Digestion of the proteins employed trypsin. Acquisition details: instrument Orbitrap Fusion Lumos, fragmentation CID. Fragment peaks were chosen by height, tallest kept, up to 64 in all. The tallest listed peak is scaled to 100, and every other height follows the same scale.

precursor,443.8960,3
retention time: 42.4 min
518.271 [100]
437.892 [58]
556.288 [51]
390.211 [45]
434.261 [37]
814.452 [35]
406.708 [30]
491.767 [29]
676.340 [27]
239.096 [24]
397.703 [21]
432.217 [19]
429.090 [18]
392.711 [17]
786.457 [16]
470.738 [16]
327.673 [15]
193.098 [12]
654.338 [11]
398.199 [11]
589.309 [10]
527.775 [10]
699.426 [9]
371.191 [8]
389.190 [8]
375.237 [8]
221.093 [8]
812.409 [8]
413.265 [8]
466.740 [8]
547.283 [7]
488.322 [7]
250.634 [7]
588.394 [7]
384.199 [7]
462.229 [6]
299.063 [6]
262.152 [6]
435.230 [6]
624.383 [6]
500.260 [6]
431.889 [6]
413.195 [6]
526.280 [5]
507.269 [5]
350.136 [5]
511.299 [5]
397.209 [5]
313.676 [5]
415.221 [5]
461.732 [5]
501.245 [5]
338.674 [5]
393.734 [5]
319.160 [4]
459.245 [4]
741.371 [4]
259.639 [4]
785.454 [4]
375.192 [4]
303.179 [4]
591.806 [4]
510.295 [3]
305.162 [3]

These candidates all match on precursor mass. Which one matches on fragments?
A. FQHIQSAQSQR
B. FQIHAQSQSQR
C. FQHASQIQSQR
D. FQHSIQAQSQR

Selected: A, FQHIQSAQSQR. Count of matched b and y ions: 19 for A, 10 for B, 11 for C and 14 for D.

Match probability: 0.99
Assignments:
y4-H2O 2+	250.634
y4 2+	259.639
y2	303.179
b5-NH3 2+	319.160
b5 2+	327.673
y6 2+	338.674
b6 2+	371.191
y3	390.211
b7-H2O 2+	397.703
b7-NH3 2+	398.199
b7 2+	406.708
b3	413.195
p-H2O 3+	437.892
y8 2+	459.245
b8-H2O 2+	461.732
b8-NH3 2+	462.229
b8 2+	470.738
y4-H2O	500.260
y4-NH3	501.245
internal QHIQ	507.269
y4	518.271
b4	526.280
y9 2+	527.775
y5	589.309
y10 2+	591.806
b5	654.338
y6	676.340
b6	741.371
b7	812.409